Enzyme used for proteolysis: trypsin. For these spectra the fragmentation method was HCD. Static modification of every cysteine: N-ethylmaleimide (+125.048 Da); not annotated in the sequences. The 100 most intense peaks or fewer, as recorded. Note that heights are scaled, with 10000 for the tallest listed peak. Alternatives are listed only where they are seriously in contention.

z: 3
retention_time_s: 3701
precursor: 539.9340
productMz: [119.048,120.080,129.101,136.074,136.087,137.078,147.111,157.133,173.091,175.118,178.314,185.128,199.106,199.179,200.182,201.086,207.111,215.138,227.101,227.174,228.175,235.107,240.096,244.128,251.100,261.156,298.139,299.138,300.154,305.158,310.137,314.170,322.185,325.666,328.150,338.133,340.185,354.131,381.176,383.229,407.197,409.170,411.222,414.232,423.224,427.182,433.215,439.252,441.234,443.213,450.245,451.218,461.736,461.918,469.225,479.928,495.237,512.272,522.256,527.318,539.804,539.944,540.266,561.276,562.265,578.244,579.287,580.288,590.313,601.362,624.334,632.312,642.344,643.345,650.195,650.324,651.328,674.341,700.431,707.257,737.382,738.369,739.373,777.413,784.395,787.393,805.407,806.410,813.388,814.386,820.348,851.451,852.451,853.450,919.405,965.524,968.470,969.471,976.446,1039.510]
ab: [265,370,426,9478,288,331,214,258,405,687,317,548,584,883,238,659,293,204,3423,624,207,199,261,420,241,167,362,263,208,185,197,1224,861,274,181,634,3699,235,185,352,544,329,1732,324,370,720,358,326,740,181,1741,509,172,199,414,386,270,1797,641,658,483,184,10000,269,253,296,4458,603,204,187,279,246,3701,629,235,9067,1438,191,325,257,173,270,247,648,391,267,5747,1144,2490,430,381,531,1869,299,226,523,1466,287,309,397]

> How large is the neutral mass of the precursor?
Multiplying (m/z − 1.00728) by 3 gives a neutral mass of 1616.780 Da.

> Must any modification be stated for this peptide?
Modifications to report: none.

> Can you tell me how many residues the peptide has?
13 residues long.

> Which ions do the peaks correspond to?
imm F = 120.080, imm Y = 136.074, imm Y+i = 137.078, int(AL-CO) = 157.133, int(AE-CO) = 173.091, y1 = 175.118, int(AL) = 185.128, b4-NH3²⁺ = 199.106, int(AE) = 201.086, int(YA-CO) = 207.111, int(YA) = 235.107, int(DAL) = 300.154, y2-NH3 = 305.158, y2 = 322.185, y5²⁺ = 325.666, y6²⁺ = 407.197, b4 = 414.232, y3-NH3 = 433.215, y3 = 450.245, b5 = 527.318, y4-H2O = 561.276, y4-NH3 = 562.265, y4 = 579.287, y4+i = 580.288, b6-H2O = 624.334, y5-H2O = 632.312, b6 = 642.344, b6+i = 643.345, y5 = 650.324, y5+i = 651.328, a7 = 777.413, b7-H2O = 787.393, b7 = 805.407, b7+i = 806.410, y6 = 813.388, y6+i = 814.386, b8 = 968.470, b8+i = 969.471, y7 = 976.446, b9 = 1039.510

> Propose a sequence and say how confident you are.
KVDALDYYAEQFR
Match confidence: 99%